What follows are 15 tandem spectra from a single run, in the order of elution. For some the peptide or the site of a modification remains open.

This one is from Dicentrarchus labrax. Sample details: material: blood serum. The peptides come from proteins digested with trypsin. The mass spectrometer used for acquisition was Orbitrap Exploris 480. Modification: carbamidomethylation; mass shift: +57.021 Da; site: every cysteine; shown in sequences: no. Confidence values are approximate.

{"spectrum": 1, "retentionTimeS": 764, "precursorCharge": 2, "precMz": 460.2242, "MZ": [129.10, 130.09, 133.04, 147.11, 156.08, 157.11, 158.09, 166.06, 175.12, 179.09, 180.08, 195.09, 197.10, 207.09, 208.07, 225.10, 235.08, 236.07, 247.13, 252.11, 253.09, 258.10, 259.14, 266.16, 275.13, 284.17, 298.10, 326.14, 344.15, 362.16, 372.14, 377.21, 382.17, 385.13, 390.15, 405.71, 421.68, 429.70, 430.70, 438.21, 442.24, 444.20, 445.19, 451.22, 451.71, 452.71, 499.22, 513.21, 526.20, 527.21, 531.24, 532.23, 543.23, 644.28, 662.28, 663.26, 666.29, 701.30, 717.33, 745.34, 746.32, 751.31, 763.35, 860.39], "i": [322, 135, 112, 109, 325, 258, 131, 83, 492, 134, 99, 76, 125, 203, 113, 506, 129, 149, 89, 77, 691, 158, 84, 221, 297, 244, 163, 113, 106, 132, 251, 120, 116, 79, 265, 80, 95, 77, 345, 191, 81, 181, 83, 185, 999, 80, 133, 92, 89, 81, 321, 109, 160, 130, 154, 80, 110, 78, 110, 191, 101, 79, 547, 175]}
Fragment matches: 133.04 = imm C(cam), 157.11 = y1-H2O, 158.09 = y1-NH3, 175.12 = y1, 259.14 = y2-NH3, 377.21 = y3, 382.17 = y6 2+, 451.22 = precursor-H2O 2+, 451.71 = precursor-NH3 2+, 543.23 = b4, 644.28 = b5, 666.29 = y5, 717.33 = a6, 745.34 = b6, 746.32 = y6-NH3, 763.35 = y6
Peptide call: RPCETTR
Confidence: firm
Precursor error: -0.3 ppm | Share of listed intensity explained: 32% | Measured neutral mass: 918.434 Da

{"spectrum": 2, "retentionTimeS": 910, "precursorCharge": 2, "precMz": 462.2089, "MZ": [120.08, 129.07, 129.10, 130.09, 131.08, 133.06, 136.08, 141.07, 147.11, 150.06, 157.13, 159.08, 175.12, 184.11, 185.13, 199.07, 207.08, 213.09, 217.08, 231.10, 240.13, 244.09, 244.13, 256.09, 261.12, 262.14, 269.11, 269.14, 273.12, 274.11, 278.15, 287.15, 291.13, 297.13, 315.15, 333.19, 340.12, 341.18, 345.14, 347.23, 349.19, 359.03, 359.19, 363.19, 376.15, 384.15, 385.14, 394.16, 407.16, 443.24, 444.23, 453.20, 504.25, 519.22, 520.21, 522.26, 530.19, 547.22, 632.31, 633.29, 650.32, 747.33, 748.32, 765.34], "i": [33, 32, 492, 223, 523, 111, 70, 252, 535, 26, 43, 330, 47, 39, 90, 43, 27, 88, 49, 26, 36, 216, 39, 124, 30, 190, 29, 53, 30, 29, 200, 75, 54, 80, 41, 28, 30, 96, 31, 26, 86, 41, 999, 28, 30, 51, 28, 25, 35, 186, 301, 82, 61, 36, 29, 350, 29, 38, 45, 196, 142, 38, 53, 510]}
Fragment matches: 129.10 = y1-H2O, 130.09 = y1-NH3, 131.08 = a2, 136.08 = imm Y, 141.07 = b2-H2O, 147.11 = y1, 159.08 = b2, 199.07 = int TD-H2O, 213.09 = int PD, 217.08 = int TD, 244.09 = int DQ, 244.13 = y2-H2O, 256.09 = b3-H2O, 261.12 = int YP, 262.14 = y2, 274.11 = b3, 341.18 = y3-H2O, 345.14 = int TDQ, 359.19 = y3, 376.15 = int YPD, 384.15 = b4-H2O, 385.14 = b4-NH3, 407.16 = int DQY, 453.20 = precursor-H2O 2+, 522.26 = y4, 547.22 = b5-H2O, 632.31 = y5-H2O, 633.29 = y5-NH3, 650.32 = y5, 747.33 = y6-H2O, 748.32 = y6-NH3, 765.34 = y6
Peptide call: GTDQYPDK
Confidence: firm
Precursor error: +0.0 ppm | Share of listed intensity explained: 75% | Measured neutral mass: 922.403 Da

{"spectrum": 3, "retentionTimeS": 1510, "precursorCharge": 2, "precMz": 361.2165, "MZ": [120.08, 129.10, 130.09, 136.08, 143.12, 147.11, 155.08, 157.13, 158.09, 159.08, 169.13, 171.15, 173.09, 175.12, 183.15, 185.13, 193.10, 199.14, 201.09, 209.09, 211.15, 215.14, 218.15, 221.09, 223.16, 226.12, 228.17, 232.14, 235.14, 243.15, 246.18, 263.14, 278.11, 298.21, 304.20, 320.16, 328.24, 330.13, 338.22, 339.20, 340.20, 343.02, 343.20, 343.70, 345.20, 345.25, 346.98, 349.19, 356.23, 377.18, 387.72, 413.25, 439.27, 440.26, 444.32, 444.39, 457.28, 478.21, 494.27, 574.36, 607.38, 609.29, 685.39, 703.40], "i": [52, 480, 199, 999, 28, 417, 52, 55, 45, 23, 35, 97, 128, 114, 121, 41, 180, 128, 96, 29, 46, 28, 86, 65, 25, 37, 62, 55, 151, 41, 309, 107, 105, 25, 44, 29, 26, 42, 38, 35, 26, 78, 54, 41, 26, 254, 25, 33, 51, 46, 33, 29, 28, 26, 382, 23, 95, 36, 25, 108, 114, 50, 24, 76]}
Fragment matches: 129.10 = y1-H2O, 130.09 = y1-NH3, 136.08 = imm Y, 147.11 = y1, 171.15 = int VV-CO, 193.10 = int GY-CO, 199.14 = int VV, 221.09 = int GY, 228.17 = y2-H2O, 235.14 = int YV-CO, 246.18 = y2, 263.14 = int YV, 278.11 = b3, 298.21 = int VVV, 304.20 = y5 2+, 320.16 = int GYV, 345.25 = y3, 349.19 = a4, 377.18 = b4, 444.32 = y4, 607.38 = y5
Peptide call: GGYVVVK
Confidence: firm
Precursor error: +2.0 ppm | Share of listed intensity explained: 66% | Measured neutral mass: 720.418 Da

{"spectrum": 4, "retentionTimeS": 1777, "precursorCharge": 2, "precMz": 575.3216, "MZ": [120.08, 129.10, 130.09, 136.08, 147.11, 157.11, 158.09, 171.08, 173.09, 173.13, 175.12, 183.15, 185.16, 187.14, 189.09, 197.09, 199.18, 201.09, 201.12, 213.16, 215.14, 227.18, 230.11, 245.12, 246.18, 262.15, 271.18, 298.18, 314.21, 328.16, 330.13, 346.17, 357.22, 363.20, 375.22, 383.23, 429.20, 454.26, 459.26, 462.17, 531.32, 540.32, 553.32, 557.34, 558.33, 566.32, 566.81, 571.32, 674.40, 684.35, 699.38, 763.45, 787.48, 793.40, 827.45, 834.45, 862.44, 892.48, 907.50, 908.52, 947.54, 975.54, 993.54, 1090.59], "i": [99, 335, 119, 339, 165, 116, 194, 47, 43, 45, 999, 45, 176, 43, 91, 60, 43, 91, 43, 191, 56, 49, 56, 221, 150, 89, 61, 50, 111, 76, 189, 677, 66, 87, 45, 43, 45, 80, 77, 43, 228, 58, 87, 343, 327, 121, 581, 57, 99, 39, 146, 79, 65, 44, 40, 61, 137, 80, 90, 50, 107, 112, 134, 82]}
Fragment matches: 136.08 = imm Y, 157.11 = y1-H2O, 158.09 = y1-NH3, 175.12 = y1, 271.18 = y2-NH3, 553.32 = b5-H2O, 566.32 = precursor-H2O 2+, 566.81 = precursor-NH3 2+, 571.32 = b5, 699.38 = b6, 763.45 = y6, 834.45 = a7, 862.44 = b7, 892.48 = y7, 947.54 = a8, 975.54 = b8, 993.54 = y8
Peptide call: RTEALQYIR
Confidence: firm
Precursor error: -1.4 ppm | Share of listed intensity explained: 39% | Measured neutral mass: 1148.629 Da

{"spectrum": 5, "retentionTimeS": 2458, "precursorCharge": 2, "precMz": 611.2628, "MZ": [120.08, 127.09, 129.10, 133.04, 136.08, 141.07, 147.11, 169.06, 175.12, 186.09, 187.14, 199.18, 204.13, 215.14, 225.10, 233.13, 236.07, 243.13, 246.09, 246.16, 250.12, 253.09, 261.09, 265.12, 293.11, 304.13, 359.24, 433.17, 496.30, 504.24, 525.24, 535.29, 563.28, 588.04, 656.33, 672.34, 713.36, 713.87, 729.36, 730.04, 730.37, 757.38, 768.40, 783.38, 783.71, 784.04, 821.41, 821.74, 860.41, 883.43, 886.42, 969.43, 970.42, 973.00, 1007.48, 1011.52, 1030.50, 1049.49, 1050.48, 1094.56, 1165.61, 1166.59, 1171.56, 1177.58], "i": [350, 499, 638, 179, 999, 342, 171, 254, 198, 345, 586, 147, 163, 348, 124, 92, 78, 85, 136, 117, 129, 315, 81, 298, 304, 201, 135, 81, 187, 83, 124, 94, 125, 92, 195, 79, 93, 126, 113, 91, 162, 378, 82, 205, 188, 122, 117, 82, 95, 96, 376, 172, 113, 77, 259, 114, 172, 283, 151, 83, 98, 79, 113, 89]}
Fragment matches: 120.08 = imm F, 129.10 = y1-H2O, 147.11 = y1, 204.13 = y2, 225.10 = a2, 253.09 = b2, 563.28 = y5, 969.43 = y9
Peptide call: DHGDFSPFDGK
Confidence: good
Precursor error: +1.0 ppm | Share of listed intensity explained: 16% | Measured neutral mass: 1220.511 Da

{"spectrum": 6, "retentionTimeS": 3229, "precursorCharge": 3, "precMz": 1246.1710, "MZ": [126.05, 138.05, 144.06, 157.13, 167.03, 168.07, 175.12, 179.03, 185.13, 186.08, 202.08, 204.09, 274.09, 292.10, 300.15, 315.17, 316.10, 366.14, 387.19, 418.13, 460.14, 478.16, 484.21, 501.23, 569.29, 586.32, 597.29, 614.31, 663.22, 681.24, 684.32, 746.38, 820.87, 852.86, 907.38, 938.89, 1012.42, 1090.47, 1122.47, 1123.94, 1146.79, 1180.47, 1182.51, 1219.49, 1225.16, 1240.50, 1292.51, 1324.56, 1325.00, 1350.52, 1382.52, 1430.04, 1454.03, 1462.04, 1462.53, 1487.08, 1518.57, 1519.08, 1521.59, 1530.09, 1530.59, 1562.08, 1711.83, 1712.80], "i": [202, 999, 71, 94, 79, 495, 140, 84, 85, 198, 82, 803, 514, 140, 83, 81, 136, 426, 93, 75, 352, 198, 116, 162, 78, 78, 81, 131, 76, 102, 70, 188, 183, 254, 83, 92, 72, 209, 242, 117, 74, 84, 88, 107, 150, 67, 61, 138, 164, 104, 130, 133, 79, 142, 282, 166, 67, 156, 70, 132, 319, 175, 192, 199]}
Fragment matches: 157.13 = a2, 175.12 = y1, 185.13 = b2, 300.15 = b3, 315.17 = int SNL, 387.19 = b4, 478.16 = int M(ox)DTN, 484.21 = b5-NH3, 501.23 = b5, 586.32 = a6, 597.29 = b6-NH3, 614.31 = b6, 684.32 = b7-NH3, 746.38 = y6, 820.87 = y13-CH4SO 2+, 852.86 = y13 2+, 938.89 = y15 2+, 1012.42 = y16 2+, 1122.47 = y18 2+, 1240.50 = precursor-NH3 3+, 1430.04 = b24-NH3 2+, 1462.04 = y23 2+, 1462.53 = y23 2+ isotope, 1487.08 = b25-H2O 2+, 1518.57 = y24 2+, 1519.08 = y24 2+ isotope, 1530.09 = y25-CH4SO 2+, 1530.59 = y25-CH4SO 2+ isotope, 1562.08 = y25 2+
Peptide call: LADSNLSLCDCEDGYFGDHCENRM(ox)DTNEVQR
Confidence: good
Precursor error: -0.5 ppm | Share of listed intensity explained: 37% | Measured neutral mass: 3735.491 Da

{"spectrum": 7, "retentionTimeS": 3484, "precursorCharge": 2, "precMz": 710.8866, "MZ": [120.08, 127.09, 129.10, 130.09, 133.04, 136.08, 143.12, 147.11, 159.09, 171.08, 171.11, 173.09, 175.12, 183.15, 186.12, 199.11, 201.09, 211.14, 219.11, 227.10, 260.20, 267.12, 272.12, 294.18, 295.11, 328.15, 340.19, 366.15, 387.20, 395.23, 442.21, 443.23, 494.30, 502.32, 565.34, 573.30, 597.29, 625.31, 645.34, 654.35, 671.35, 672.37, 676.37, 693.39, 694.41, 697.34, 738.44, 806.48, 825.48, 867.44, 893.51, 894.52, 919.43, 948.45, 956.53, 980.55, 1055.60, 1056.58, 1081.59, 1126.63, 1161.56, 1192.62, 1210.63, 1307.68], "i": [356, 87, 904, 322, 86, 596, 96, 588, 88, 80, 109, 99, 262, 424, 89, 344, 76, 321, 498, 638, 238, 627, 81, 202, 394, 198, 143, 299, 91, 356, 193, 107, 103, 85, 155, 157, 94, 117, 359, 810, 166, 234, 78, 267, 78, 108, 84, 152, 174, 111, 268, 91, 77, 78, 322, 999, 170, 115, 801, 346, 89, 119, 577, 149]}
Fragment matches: 120.08 = imm F, 129.10 = y1-H2O, 130.09 = y1-NH3, 143.12 = int AV-CO, 147.11 = y1, 171.11 = int AV, 183.15 = a2, 199.11 = int PE-CO, 211.14 = b2, 227.10 = int PE, 294.18 = y2, 328.15 = int PET, 340.19 = b3, 395.23 = y3, 494.30 = y4, 565.34 = y5, 597.29 = b6-H2O, 645.34 = y12-H2O 2+, 654.35 = y12 2+, 676.37 = y6-NH3, 693.39 = y6, 806.48 = y7, 893.51 = y8, 980.55 = y9, 1081.59 = y10, 1192.62 = y11-H2O, 1210.63 = y11, 1307.68 = y12
Peptide call: LPETSSIQAVTFK
Confidence: firm
Precursor error: -1.6 ppm | Share of listed intensity explained: 60% | Measured neutral mass: 1419.759 Da

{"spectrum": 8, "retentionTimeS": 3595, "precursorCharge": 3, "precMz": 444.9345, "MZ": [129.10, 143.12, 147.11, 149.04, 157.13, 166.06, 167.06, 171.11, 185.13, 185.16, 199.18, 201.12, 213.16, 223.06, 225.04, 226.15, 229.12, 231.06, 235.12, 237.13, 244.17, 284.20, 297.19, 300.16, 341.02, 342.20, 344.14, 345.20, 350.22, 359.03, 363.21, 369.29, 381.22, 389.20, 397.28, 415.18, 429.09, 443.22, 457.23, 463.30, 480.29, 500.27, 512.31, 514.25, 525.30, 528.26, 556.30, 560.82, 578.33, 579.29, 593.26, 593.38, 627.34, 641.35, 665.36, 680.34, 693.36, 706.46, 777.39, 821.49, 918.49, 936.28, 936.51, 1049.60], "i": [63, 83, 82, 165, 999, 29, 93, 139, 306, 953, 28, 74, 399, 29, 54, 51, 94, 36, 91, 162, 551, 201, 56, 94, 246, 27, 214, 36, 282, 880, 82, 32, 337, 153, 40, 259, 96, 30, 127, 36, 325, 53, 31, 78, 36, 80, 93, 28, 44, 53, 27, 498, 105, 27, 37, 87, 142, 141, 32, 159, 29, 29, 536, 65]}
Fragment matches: 129.10 = y1-H2O, 143.12 = int VA-CO, 147.11 = y1, 157.13 = int AI-CO, 171.11 = int VA, 185.13 = int AI, 185.16 = a2, 201.12 = int ID-CO, 213.16 = b2, 226.15 = y2-H2O, 229.12 = int ID, 231.06 = int DD, 235.12 = int HP, 237.13 = int VH, 244.17 = y2, 284.20 = b3, 297.19 = y5 2+, 300.16 = int AID, 342.20 = int DII, 344.14 = int IDD, 350.22 = int IVH, 363.21 = y3-H2O, 369.29 = a4, 381.22 = y3, 397.28 = b4, 415.18 = int AIDD, 457.23 = int IDDI, 463.30 = int IIVH, 480.29 = y4, 512.31 = b5, 525.30 = y9 2+, 560.82 = y10 2+, 593.38 = y5, 627.34 = b6, 706.46 = y6, 821.49 = y7, 936.51 = y8, 1049.60 = y9
Peptide call: IVAIDDIIVHPK
Confidence: firm
Precursor error: +0.3 ppm | Share of listed intensity explained: 75% | Measured neutral mass: 1331.782 Da

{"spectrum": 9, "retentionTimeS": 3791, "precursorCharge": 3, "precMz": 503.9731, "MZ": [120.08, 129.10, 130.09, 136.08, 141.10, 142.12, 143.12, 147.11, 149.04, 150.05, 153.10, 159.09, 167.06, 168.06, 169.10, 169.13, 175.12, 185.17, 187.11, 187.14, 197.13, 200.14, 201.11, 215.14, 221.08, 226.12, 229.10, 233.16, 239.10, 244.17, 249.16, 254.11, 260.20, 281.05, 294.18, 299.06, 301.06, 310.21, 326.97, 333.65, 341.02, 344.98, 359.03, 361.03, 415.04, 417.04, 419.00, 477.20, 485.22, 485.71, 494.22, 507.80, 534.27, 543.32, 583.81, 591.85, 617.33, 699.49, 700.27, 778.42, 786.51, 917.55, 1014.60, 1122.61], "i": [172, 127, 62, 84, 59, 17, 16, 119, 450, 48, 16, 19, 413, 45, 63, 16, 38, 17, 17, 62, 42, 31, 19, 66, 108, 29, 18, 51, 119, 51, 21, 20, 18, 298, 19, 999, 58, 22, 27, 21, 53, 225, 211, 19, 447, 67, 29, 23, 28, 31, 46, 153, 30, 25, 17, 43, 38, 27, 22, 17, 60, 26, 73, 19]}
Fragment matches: 129.10 = y1-H2O, 130.09 = y1-NH3, 147.11 = y1, 187.14 = y3 2+, 197.13 = b2-H2O, 215.14 = b2, 260.20 = y2, 310.21 = b3-H2O, 507.80 = y9 2+, 543.32 = y10 2+, 591.85 = y11 2+, 786.51 = y7, 917.55 = y8, 1014.60 = y9
Peptide call: LTIPAPMSPTKLIK
Confidence: good
Precursor error: -1.7 ppm | Share of listed intensity explained: 16% | Measured neutral mass: 1508.897 Da

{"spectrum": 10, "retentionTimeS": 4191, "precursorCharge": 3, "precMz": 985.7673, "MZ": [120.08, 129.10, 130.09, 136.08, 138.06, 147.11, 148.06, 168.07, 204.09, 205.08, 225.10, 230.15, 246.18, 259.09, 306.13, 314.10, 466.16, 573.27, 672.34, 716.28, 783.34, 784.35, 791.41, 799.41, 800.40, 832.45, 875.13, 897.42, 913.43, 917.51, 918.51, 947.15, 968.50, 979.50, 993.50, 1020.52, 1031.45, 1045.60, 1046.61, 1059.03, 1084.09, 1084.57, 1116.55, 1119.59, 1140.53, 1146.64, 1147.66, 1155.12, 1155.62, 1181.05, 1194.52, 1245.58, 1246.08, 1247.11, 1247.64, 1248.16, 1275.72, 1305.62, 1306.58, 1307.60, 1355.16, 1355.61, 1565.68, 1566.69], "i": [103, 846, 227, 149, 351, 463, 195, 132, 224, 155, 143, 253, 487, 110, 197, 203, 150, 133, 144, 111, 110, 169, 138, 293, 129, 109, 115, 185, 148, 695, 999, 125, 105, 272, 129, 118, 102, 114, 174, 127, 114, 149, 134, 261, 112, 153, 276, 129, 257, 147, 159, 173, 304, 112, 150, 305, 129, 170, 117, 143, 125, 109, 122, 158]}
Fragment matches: 136.08 = imm Y, 148.06 = y1, 205.08 = y2, 225.10 = b2, 306.13 = y3, 466.16 = y4, 799.41 = b16 2+, 913.43 = b9, 993.50 = b19 2+, 1059.03 = b20 2+, 1181.05 = b22 2+, 1245.58 = b23 2+, 1246.08 = b23 2+ isotope
Peptide call: HSNM(ox)SGGLISASLLGRPYQMDEECTGE
Confidence: fair
Other possibilities: HSNMSGGLISASLLGRPYQM(ox)DEECTGE - speculative
Measured neutral mass: 2954.280 Da

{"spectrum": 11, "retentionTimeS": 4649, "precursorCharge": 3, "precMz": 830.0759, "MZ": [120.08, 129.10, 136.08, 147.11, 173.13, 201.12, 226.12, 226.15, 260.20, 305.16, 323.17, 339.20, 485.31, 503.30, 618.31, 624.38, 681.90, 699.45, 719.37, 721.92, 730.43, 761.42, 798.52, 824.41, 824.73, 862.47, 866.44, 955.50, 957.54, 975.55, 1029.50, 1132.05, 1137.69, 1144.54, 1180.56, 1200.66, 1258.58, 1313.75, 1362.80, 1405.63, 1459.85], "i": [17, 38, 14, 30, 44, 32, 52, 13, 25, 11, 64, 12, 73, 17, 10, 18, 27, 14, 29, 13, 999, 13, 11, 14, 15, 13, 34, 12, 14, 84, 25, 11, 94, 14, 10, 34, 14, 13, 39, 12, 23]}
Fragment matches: 120.08 = imm F, 136.08 = imm Y, 226.15 = b2, 503.30 = y4, 618.31 = y5, 719.37 = y6, 824.41 = precursor-NH3 3+, 866.44 = y7, 955.50 = b8, 1029.50 = y8, 1132.05 = y18 2+, 1144.54 = y9, 1180.56 = y19 2+, 1258.58 = y10, 1405.63 = y11
Peptide call: KPWEVTVDKFNDYFTDLNTR
Confidence: good
Precursor error: -0.5 ppm | Share of listed intensity explained: 12% | Measured neutral mass: 2487.206 Da
Apparently also in the isolation window: TVPPQPLEVTLPQIK [z=2] - 147.11 = y1, 201.12 = b2, 260.20 = y2, 485.31 = y4, 862.47 = b8, 1137.69 = y10, 1362.80 = y12, 1459.85 = y13

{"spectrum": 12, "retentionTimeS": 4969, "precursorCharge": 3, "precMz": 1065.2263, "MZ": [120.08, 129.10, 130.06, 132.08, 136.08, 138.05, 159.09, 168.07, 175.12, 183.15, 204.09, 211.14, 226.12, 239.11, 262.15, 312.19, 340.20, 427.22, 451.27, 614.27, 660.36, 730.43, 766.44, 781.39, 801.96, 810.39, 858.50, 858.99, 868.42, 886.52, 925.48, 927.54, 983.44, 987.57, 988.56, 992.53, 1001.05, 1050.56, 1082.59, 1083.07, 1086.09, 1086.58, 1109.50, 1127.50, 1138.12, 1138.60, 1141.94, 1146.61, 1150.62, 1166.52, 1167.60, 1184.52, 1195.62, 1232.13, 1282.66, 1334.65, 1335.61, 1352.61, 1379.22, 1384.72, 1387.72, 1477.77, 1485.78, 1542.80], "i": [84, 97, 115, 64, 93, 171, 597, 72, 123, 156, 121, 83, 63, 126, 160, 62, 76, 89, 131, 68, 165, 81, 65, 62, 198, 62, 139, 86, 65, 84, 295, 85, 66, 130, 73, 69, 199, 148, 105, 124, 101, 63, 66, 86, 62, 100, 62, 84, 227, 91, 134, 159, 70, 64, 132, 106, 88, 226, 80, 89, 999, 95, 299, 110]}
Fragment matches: 120.08 = imm F, 136.08 = imm Y, 175.12 = y1, 312.19 = int TPL, 427.22 = int PLTD, 730.43 = y6, 886.52 = y8, 987.57 = y9, 992.53 = y18-NH3 2+, 1001.05 = y18 2+, 1082.59 = y19 2+, 1138.12 = y20-NH3 2+, 1146.61 = y20 2+, 1150.62 = y10, 1384.72 = y24 2+, 1387.72 = b26-H2O 2+, 1477.77 = y13
Peptide call: GGTPLTDFIQYPAVQKNNVYTGVSQIQVR
Confidence: good
Precursor error: +0.1 ppm | Share of listed intensity explained: 32% | Measured neutral mass: 3192.657 Da

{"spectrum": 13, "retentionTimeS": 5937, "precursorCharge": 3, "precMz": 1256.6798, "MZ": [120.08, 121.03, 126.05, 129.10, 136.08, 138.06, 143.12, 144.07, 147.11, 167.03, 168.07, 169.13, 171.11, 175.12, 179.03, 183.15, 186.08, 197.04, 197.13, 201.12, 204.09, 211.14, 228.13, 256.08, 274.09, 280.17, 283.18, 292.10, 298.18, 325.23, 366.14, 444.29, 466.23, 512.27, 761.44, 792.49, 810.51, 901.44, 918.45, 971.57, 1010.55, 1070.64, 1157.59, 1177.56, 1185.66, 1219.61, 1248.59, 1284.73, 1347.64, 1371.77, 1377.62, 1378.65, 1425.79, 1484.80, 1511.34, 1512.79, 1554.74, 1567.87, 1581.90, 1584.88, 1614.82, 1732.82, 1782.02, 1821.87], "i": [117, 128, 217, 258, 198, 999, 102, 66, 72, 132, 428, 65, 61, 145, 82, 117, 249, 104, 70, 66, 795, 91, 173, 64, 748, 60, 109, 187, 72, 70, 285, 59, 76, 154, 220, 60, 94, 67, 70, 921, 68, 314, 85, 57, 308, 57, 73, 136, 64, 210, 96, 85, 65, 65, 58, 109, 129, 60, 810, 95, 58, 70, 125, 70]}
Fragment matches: 120.08 = imm F, 136.08 = imm Y, 143.12 = a2, 171.11 = b2, 175.12 = y1, 228.13 = b3, 280.17 = int SLP-H2O, 298.18 = int SLP, 325.23 = int PVK, 512.27 = int PLSVD, 761.44 = y6, 901.44 = b9-NH3, 918.45 = b9, 971.57 = y8, 1070.64 = y9, 1177.56 = b11, 1185.66 = y10, 1248.59 = b12, 1284.73 = y11, 1371.77 = y12, 1377.62 = b13, 1425.79 = y26 2+, 1567.87 = y29 2+, 1581.90 = y14, 1782.02 = y16
Peptide call: AVGMFQNGICVAEPVKVSVSLPLSVDVPLPYQVVR
Confidence: good
Precursor error: +0.6 ppm | Share of listed intensity explained: 41% | Measured neutral mass: 3767.018 Da

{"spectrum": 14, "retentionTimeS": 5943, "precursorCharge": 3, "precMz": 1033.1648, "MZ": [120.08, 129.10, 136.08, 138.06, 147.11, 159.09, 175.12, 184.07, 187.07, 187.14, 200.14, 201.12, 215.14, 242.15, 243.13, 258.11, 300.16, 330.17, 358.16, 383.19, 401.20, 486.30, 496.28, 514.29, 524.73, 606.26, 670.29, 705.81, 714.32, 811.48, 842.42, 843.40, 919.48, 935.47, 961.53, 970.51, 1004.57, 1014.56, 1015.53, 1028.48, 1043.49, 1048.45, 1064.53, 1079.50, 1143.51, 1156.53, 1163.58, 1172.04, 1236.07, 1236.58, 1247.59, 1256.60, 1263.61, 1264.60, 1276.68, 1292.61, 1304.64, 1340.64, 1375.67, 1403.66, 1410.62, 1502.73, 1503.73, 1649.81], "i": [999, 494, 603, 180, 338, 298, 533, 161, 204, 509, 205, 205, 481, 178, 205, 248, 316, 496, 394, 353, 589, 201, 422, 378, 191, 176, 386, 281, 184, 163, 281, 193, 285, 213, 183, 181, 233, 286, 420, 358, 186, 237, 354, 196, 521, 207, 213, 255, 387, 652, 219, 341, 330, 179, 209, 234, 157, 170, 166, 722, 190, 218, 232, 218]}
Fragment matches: 120.08 = imm F, 136.08 = imm Y, 175.12 = y1, 187.07 = int DA, 187.14 = a2, 215.14 = b2, 242.15 = int IGA, 258.11 = int AGE, 300.16 = int LDA, 330.17 = b3, 383.19 = b4-H2O, 401.20 = b4, 486.30 = a5, 496.28 = b5-H2O, 514.29 = b5, 714.32 = y5, 842.42 = y6, 1028.48 = y8, 1043.49 = y17 2+, 1143.51 = y9, 1172.04 = y20 2+, 1236.07 = y22 2+, 1236.58 = y22 2+ isotope, 1256.60 = y10, 1292.61 = y23 2+, 1340.64 = y24-NH3 2+, 1375.67 = y25-H2O 2+, 1403.66 = y11, 1502.73 = y12, 1503.73 = y12 isotope, 1649.81 = y13
Peptide call: TLDALIGAGEAGTYDFVFIDADKFNYDR
Confidence: firm
Precursor error: +0.3 ppm | Share of listed intensity explained: 59% | Measured neutral mass: 3096.473 Da

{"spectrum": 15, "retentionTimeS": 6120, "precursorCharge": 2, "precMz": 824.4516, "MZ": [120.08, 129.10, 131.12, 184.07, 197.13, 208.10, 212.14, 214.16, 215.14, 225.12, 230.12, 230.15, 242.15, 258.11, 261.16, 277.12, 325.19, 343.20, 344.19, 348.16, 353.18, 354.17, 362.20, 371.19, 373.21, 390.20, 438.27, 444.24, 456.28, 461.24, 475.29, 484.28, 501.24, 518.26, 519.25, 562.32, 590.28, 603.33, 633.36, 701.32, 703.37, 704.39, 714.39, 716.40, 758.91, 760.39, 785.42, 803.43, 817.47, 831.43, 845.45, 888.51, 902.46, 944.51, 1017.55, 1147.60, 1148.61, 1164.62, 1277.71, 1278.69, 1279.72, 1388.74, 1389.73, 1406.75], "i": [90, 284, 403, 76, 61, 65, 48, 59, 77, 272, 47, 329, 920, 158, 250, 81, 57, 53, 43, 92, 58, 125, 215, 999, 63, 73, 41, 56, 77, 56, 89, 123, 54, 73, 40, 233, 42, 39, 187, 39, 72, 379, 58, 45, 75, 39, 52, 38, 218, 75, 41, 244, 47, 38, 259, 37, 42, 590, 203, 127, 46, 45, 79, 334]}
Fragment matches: 120.08 = imm F, 197.13 = int IT-H2O, 212.14 = int TK-H2O, 214.16 = a2, 215.14 = int IT, 225.12 = b2-NH3, 230.15 = int TK, 242.15 = b2, 258.11 = int QE, 261.16 = y2, 277.12 = int FE, 343.20 = a3, 344.19 = y3-H2O, 348.16 = int FEA, 353.18 = b3-H2O, 354.17 = b3-NH3, 362.20 = y3, 371.19 = b3, 373.21 = int ASIT, 390.20 = int EIF, 456.28 = a4, 461.24 = int IFEA, 475.29 = y4, 484.28 = b4, 518.26 = int QEIF, 562.32 = y5, 633.36 = y6, 704.39 = y7, 758.91 = y14-H2O 2+, 760.39 = b6, 803.43 = a7, 817.47 = y8, 831.43 = b7, 888.51 = y9, 944.51 = b8, 1017.55 = y10, 1147.60 = y11-NH3, 1148.61 = y11-NH3 isotope, 1164.62 = y11, 1277.71 = y12, 1388.74 = y13-H2O, 1389.73 = y13-NH3, 1406.75 = y13
Peptide call: LQEIFEAIAASITKN
Confidence: firm
Precursor error: +0.4 ppm | Share of listed intensity explained: 81% | Measured neutral mass: 1646.889 Da